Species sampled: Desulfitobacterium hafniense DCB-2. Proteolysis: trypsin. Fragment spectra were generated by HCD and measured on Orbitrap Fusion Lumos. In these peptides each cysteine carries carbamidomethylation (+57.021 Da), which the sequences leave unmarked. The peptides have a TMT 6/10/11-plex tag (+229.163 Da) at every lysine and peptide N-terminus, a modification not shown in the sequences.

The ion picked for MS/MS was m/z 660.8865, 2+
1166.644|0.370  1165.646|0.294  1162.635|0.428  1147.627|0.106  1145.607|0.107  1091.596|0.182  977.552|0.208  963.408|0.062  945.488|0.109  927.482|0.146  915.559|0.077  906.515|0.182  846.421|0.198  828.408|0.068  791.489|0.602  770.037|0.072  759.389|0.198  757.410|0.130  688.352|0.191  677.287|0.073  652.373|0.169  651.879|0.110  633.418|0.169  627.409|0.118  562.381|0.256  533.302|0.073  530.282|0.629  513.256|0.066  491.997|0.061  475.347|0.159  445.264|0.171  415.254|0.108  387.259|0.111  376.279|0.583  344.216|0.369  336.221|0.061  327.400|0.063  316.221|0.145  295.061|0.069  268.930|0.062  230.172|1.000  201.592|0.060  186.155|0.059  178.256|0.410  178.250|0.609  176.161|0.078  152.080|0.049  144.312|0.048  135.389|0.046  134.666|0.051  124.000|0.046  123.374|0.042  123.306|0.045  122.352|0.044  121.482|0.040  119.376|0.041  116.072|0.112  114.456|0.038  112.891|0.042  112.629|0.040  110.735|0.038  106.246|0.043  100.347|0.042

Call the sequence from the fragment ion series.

At charge 2+, a precursor m/z of 660.8865 gives a neutral mass of 1319.758 Da.

y series read C-terminus first; origin at water plus a proton (19.018):
y1 376.279: +357.261 = K(+229.16)
y2 475.347: +99.068 = V
y3 562.381: +87.034 = S
y4 633.418: +71.037 = A
y6 791.489: +158.071 = possibly A + S, or G + T
y7 906.515: +115.026 = D
y8 977.552: +71.037 = A
From: last y ion; to: whole peptide (MH+); difference: 343.21 = N with the terminal +229.16

b fragments, read from the N-terminus, starting with one proton (1.007):
b1 344.216: +343.209 = N with the terminal +229.16
b2 415.254: +71.038 = A
b3 530.282: +115.028 = D
b5 688.352: +158.070 = possibly A + S, or G + T
b6 759.389: +71.037 = A
b7 846.421: +87.032 = S
b8 945.488: +99.067 = V
From: last b ion; to: whole peptide (MH+ - H2O); difference: 357.27 = K(+229.16)

Combined: NAD{158.070}ASVK. These steps give only the mass of each gap.

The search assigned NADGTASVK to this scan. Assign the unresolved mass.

Gap 158.070 -> GT (158.069)
Its calculated mass is 1319.745 Da, and the precursor gives 1319.758.

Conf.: confident, 99%
Matched peaks:
- 230.17: intact tag
- 316.22: a1
- 344.22: b1
- 376.28: y1
- 387.26: a2
- 415.25: b2
- 475.35: y2
- 513.26: b3-NH3
- 530.28: b3
- 562.38: y3
- 633.42: y4
- 651.88: precursor-H2O(2+)
- 652.37: precursor-NH3(2+)
- 688.35: b5
- 759.39: b6
- 791.49: y6
- 828.41: b7-H2O
- 846.42: b7
- 906.52: y7
- 927.48: b8-H2O
- 945.49: b8
- 977.55: y8